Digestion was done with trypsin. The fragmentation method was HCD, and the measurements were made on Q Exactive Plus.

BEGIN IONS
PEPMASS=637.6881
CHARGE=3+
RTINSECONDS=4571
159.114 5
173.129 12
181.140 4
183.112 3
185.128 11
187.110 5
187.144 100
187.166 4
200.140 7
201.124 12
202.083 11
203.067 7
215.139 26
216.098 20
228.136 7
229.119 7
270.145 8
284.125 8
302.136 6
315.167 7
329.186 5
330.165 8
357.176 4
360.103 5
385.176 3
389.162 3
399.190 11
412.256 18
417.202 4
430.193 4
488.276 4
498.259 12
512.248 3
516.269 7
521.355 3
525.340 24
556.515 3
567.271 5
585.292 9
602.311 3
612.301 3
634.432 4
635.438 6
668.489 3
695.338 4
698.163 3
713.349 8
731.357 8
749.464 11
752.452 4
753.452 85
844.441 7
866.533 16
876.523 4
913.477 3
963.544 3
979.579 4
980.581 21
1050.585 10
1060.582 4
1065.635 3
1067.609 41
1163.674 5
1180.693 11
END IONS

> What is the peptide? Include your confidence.
  TLDSVSQISNIDLLNLR[+10.0083]	almost certain

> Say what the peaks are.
{"159.114": "internal SV-CO", "173.129": "internal IS-CO", "183.112": "internal IS-H2O", "185.128": "y1", "187.110": "internal SV", "187.144": "a2", "200.140": "internal NI-CO", "201.124": "internal IS", "202.083": "internal SN", "203.067": "internal DS", "215.139": "b2", "216.098": "internal SQ", "228.136": "internal NI", "229.119": "internal LD", "284.125": "internal DSV-H2O", "302.136": "internal DSV", "315.167": "internal VSQ", "329.186": "internal SQI", "330.165": "b3", "399.190": "b4-H2O", "412.256": "y3", "417.202": "b4", "430.193": "internal SNID", "488.276": "a5", "498.259": "b5-H2O", "516.269": "b5", "525.340": "y4", "585.292": "b6-H2O", "713.349": "b7-H2O", "731.357": "b7", "753.452": "y6", "844.441": "b8", "866.533": "y7", "963.544": "y8-NH3", "980.581": "y8", "1050.585": "y9-NH3", "1067.609": "y9", "1163.674": "y10-NH3", "1180.693": "y10"}